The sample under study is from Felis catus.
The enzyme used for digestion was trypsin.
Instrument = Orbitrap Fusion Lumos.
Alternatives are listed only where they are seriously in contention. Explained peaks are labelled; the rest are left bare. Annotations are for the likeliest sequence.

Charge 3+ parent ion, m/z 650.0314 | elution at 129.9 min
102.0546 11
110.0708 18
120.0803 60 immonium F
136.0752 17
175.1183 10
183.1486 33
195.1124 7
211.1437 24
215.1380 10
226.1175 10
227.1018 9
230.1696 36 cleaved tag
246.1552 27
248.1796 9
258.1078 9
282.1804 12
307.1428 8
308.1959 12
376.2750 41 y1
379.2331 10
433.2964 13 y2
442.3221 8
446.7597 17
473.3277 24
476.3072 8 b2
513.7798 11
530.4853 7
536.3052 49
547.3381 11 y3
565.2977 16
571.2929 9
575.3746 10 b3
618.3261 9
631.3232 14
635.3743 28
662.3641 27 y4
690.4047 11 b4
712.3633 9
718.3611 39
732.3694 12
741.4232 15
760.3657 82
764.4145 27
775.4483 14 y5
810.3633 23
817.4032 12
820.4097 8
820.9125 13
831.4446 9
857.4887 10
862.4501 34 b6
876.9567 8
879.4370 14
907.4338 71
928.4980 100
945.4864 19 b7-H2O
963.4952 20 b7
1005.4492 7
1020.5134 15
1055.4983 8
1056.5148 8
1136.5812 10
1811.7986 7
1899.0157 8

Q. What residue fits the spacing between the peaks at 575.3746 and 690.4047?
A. The spacing of 115.0301 matches aspartate (D), whose residue mass is 115.0269.

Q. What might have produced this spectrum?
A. (tmt)-FVVDGDTPLIDNGK(tmt)
Estimated probability: 0.99

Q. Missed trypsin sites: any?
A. The peptide contains none.

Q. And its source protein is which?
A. Unconventional myosin-Id (MYO1E, A0ABI7Y7B4), residues 338 to 351.

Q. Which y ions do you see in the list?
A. y1, y2, y3, y4 and y5.